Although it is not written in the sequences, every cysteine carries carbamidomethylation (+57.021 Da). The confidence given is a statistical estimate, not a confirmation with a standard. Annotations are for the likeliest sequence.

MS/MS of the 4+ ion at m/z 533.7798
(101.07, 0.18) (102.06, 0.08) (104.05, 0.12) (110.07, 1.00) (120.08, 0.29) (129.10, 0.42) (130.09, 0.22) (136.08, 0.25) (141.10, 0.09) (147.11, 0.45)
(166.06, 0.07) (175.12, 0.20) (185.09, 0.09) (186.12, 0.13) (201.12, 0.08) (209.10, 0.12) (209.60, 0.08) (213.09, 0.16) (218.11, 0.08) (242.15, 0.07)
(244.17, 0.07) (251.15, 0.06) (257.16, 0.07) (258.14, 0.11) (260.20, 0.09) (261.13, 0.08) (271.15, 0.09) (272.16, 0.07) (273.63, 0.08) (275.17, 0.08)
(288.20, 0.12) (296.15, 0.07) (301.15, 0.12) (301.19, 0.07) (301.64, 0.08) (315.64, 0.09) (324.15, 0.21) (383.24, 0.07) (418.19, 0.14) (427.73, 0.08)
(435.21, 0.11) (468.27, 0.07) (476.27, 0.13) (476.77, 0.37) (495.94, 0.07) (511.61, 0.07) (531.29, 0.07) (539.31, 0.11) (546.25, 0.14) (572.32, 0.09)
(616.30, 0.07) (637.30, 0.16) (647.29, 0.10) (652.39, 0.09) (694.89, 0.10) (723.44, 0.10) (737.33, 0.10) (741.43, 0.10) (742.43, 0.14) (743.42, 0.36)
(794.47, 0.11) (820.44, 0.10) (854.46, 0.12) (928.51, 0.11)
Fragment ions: 147.11 is y1 +K | 275.17 is y2 +Q | 820.44 is y7 | 694.89 is y12(2+) | 743.42 is y13(2+) +P | 495.94 is y13(3+) | 572.32 is y15(3+) +QT | 271.15 is b2 +RN | 418.19 is b3 +M(+15.99) | 209.60 is b3(2+) | 546.25 is b4 +Q | 273.63 is b4(2+) | 647.29 is b5 +T | 324.15 is b5(2+) | 129.10 is y1-H2O | 130.09 is y1-NH3 | 257.16 is y2-H2O | 258.14 is y2-NH3 | 315.64 is b5-NH3(2+) | 185.09 is PD-CO internal | 213.09 is PD internal | 242.15 is IQ internal | 272.16 is SAI internal | 101.07 is imm(Q) | 104.05 is imm(M) | 110.07 is imm(H)
Top hit: RNM(+15.99)QTPDIQLVHHSAIQK
Est. probability: 0.90
Next best: none close
Chemical formula: C90H150N30O28S; Precursor error: -2.6 ppm; Explained intensity: 52%; Bonds covered: 8 of 17; Order not shown by the fragments: R1-N2, D7-V11, H12-I16

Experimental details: The sample was obtained from Homo sapiens. Conditions of this sample: material: cells; extract: HLA class I bound peptides (immunoprecipitation); fraction: SCX fraction 3. Frag. method: HCD.